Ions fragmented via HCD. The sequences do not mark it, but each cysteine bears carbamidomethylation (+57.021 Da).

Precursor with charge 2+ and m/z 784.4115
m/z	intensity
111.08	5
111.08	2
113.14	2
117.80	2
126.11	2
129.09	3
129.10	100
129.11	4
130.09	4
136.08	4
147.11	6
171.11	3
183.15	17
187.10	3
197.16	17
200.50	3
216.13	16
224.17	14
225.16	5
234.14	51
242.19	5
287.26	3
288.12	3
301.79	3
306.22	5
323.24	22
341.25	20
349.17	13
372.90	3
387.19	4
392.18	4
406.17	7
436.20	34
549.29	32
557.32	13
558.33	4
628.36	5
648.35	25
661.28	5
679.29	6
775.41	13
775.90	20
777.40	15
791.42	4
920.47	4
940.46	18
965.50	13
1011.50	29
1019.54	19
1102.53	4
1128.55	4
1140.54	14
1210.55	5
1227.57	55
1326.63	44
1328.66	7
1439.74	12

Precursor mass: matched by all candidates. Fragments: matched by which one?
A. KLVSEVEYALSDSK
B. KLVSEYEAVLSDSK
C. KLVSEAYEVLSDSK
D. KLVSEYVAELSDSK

C, peptide KLVSEAYEVLSDSK. Counting the matched b and y ions gives 14 for A, 16 for B, 20 for C and 14 for D.

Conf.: 0.99
Peak identities: [(147.11, "y1 +K"), (234.14, "y2 +S"), (349.17, "y3 +D"), (436.20, "y4 +S"), (549.29, "y5 +L"), (648.35, "y6 +V"), (777.40, "y7 +E"), (940.46, "y8 +Y"), (1011.50, "y9 +A"), (1140.54, "y10 +E"), (1227.57, "y11 +S"), (1326.63, "y12 +V"), (1439.74, "y13 +L"), (242.19, "b2 +KL"), (341.25, "b3 +V"), (557.32, "b5 +SE"), (628.36, "b6 +A"), (791.42, "b7 +Y"), (920.47, "b8 +E"), (1019.54, "b9 +V"), (129.10, "y1-H2O"), (130.09, "y1-NH3"), (216.13, "y2-H2O"), (1210.55, "y11-NH3"), (224.17, "b2-H2O"), (225.16, "b2-NH3"), (323.24, "b3-H2O"), (775.41, "parent-H2O++"), (775.90, "parent-NH3++"), (187.10, "VS internal"), (288.12, "SEA internal"), (387.19, "VSEA internal"), (392.18, "YEV internal"), (136.08, "Imm-Y")]